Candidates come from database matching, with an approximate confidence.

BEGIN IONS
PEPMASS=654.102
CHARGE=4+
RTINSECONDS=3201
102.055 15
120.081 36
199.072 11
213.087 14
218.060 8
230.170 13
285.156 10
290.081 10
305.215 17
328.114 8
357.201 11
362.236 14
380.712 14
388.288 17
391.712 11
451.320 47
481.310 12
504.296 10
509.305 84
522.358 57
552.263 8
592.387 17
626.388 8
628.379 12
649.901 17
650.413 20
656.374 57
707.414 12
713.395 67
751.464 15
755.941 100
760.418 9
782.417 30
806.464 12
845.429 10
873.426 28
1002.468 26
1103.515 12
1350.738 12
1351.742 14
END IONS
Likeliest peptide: [+304.2071]-GFFGC[+57.0215]ETPDDK[+304.2071]TQAK[+304.2071]
Probability: 0.99
Molecular formula: C97[13C]21H184N22[15N]6O35S; Calculated monoisotopic mass: 2612.3726 Da; Matched intensity: 83%; Cleavages seen: 14 of 14; Source protein: Obscurin (Obscn, A2AAJ9); Measured neutral mass: 2612.379 Da
What each peak is:
451.320,y1
522.358,y2
650.413,y3
751.464,y4
592.387,y5++
649.901,y6++
707.414,y7++
755.941,y8++
504.296,y8+++
806.464,y9++
362.236,b1
509.305,b2
656.374,b3
713.395,b4
873.426,b5
1002.468,b6
1103.515,b7
481.310,a2
628.379,a3
845.429,a5
213.087,int. PD
218.060,int. GC[+57.0215]
290.081,int. C[+57.0215]E
328.114,int. PDD
760.418,int. PDDK[+304.2071]
102.055,imm E
120.081,imm F
305.215,tag ion

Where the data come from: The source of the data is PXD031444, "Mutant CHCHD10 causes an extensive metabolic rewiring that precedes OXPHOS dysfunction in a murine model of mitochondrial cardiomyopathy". The material is from Mus musculus. Recorded for this sample: material: heart. The protease used was trypsin. Instrument and fragmentation method: Orbitrap Fusion Lumos, HCD.